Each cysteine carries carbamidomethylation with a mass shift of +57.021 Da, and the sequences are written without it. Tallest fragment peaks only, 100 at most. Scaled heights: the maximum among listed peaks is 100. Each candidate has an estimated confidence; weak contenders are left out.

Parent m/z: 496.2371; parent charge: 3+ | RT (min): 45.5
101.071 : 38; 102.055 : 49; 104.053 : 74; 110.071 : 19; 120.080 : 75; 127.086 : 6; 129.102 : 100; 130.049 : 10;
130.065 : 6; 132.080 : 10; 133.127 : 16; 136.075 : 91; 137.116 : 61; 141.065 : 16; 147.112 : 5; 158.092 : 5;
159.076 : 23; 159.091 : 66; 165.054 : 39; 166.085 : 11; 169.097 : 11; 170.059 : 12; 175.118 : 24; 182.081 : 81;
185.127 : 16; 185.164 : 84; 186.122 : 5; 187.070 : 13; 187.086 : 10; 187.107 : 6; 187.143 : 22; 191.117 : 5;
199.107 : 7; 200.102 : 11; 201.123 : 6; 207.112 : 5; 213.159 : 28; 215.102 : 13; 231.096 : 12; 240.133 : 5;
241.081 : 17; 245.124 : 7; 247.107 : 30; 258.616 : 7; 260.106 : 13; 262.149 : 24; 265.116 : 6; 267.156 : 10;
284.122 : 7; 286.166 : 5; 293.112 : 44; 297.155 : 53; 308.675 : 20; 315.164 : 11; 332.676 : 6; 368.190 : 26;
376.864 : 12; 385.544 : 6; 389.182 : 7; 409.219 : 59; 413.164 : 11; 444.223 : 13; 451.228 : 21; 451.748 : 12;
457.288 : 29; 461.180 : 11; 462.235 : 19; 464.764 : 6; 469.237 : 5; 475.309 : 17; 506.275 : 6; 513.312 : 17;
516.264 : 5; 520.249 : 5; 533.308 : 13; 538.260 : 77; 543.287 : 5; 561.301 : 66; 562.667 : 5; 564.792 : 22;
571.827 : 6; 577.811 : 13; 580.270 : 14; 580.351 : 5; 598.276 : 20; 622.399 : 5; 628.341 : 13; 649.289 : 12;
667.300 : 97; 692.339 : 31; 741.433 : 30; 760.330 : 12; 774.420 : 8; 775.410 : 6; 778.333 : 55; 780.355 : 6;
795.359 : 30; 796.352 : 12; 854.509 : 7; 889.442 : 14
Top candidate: GEKFVMQEEFSR
Probability correct: 0.99
Other candidates: -
Formula: C65H99N17O21S | Monoisotopic mass: 1485.6922 Da | Precursor mass error: -1.8 ppm | Matched intensity: 40% | Protein: Protein disulfide-isomerase A3 (PDIA3, P30101) | Protein positions: 333-344 | Organism: Homo sapiens | Measured neutral mass: 1485.689 Da | Order taken from the database: G1-E2
Labelled peaks: 175.118 y1 +R | 262.149 y2 +S | 409.219 y3 +F | 538.260 y4 +E | 667.300 y5 +E | 795.359 y6 +Q | 187.070 b2 +GE | 315.164 b3 +K | 462.235 b4 +F | 561.301 b5 +V | 692.339 b6 +M | 158.092 y1-NH3 | 245.124 y2-NH3 | 520.249 y4-H2O | 649.289 y5-H2O | 778.333 y6-NH3 | 389.182 y6-H2O²⁺ | 297.155 b3-H2O | 444.223 b4-H2O | 543.287 b5-H2O | 159.076 a2 | 533.308 a5 | 506.275 KFVM internal | 101.071 Imm-Q | 102.055 Imm-E | 104.053 Imm-M | 120.080 Imm-F

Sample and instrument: Organism: Homo sapiens. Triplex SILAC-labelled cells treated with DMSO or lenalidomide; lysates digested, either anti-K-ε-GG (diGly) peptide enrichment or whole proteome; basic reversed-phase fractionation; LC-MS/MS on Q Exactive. Recorded for this sample: extract: whole proteome; method: triplex SILAC (light/medium/heavy), basic reversed-phase fractionation, Q Exactive; silac mix: light lenalidomide 1 uM, medium lenalidomide 10 uM, heavy DMSO; fraction: 18. Proteolysis: trypsin. The peptide ions were fragmented by HCD.